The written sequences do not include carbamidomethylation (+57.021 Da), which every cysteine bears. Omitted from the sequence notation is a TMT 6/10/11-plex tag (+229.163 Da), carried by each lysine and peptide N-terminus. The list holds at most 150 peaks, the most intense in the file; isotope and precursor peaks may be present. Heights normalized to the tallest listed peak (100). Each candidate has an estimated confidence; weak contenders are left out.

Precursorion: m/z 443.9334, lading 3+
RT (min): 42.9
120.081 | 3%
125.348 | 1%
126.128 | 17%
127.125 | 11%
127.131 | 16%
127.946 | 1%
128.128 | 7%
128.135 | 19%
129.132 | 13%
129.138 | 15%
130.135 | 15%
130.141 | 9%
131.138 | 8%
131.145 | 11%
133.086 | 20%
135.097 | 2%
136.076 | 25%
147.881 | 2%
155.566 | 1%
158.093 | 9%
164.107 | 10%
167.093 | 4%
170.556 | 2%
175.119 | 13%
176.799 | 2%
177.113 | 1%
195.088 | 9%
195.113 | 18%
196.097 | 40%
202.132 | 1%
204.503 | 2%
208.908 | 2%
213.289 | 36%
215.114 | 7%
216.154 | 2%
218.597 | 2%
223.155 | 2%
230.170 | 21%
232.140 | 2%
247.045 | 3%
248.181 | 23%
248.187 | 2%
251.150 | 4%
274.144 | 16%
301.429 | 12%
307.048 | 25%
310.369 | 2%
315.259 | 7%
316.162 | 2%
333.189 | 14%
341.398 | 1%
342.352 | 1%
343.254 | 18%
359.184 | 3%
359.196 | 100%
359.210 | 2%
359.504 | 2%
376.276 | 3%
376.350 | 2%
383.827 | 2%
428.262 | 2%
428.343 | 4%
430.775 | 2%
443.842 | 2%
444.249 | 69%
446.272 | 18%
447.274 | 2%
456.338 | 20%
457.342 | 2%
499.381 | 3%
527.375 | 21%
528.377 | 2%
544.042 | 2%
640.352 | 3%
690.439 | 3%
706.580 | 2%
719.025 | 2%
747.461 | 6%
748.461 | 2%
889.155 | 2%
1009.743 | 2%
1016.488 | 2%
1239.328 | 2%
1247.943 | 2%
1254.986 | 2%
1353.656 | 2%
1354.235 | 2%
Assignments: 175.119 = y1 +R, 232.140 = y2 +G, 333.189 = y3 +T, 446.272 = y4 +L, 640.352 = y6 +GH, 343.254 = b1 +L, 456.338 = b2 +I, 527.375 = b3 +A, 690.439 = b4 +Y, 747.461 = b5 +G, 158.093 = y1-NH3, 215.114 = y2-NH3, 316.162 = y3-NH3, 428.262 = y4-H2O, 315.259 = a1, 428.343 = a2, 499.381 = a3, 136.076 = imm(Y), 230.170 = intact tag, 126.128 = tag reporter, 127.125 = tag reporter, 127.131 = tag reporter, 128.128 = tag reporter, 128.135 = tag reporter, 129.132 = tag reporter, 129.138 = tag reporter, 130.135 = tag reporter, 130.141 = tag reporter, 131.138 = tag reporter, 131.145 = tag reporter, 447.274 = y4 isotope, 457.342 = b2 isotope, 528.377 = b3 isotope, 748.461 = b5 isotope
Proposed sequence: LIAYGHLTGR 99%
Modified residues: only the fixed ones; Theoretical neutral mass: 1328.7768 Da; Mass error: +1.2 ppm; Explained intensity: 43%; Bond coverage: 9 of 9; From protein: Brefeldin A-inhibited guanine nucleotide-exchange protein 1 (Arfgef1, G3X9K3); Location: 106-115; Order taken from the database: none

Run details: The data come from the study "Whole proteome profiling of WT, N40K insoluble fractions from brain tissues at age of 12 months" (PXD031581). The sample was obtained from Mus musculus. Recorded for this sample: run type: fraction series; material: hippocampus; time: 12 months of age; extract: RIPA-insoluble fraction (8 M urea, 2% SDS); tmt mix: wild type and N40K transgenic; fraction: 32. Protease for the digest: trypsin. The measurements used Q Exactive HF as the mass spectrometer and HCD for fragmentation.